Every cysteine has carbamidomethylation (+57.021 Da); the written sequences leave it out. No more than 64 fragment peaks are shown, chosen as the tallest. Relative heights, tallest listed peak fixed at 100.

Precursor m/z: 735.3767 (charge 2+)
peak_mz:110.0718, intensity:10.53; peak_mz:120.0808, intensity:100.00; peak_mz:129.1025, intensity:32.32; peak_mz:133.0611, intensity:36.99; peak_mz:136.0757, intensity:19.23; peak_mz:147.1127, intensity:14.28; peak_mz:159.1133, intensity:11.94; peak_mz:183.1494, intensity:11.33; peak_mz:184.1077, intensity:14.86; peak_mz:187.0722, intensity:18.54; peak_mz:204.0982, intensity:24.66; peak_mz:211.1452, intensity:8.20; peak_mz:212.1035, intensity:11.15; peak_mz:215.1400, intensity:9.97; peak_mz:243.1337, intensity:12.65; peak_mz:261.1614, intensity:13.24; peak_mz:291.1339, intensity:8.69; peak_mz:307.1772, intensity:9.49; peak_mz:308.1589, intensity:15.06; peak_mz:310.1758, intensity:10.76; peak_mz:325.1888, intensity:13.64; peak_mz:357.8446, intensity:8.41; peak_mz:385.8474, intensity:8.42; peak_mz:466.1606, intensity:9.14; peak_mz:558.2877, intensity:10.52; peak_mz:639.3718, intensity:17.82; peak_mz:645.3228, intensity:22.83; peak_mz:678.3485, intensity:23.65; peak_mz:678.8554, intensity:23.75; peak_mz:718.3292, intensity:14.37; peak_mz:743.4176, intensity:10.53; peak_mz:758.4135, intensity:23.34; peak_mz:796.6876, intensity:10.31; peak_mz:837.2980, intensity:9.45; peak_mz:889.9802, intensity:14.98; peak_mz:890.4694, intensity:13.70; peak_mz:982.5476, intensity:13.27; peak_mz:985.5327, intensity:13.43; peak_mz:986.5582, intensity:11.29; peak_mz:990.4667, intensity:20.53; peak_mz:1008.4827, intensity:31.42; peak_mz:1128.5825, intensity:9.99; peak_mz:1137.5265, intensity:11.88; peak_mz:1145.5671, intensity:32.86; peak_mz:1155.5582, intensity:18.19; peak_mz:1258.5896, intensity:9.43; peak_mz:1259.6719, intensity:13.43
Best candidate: NPLCNLLSFTYK
P(correct): 99%
Elemental formula: C67H104N16O19S
Precursor error: +0.3 ppm
Intensity explained: 50%
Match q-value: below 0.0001
From protein: Centromere protein O (CENPO, Q9BU64)
Protein positions: 212-223
Protein's organism: Homo sapiens
Residues whose order the peaks leave open: N5-L6, F9-T10
Peak identities:
120.0808,immonium F
129.1025,y1-H2O
136.0757,immonium Y
147.1127,y1
183.1494,int(PL-CO)
184.1077,a2
211.1452,int(PL)
212.1035,b2
307.1772,b3-H2O
308.1589,b3-NH3
310.1758,y2
325.1888,b3
558.2877,y4
645.3228,y5
678.3485,y11^2
678.8554,y11^2 isotope
758.4135,y6
985.5327,y8
1145.5671,y9

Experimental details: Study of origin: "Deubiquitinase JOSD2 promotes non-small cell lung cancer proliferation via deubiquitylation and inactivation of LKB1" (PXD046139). Organism(s): Homo sapiens. Sample details: material: cell lysate affinity pull-down. enzyme=trypsin. Fragmentation was carried out by HCD, with Q Exactive Plus as the instrument.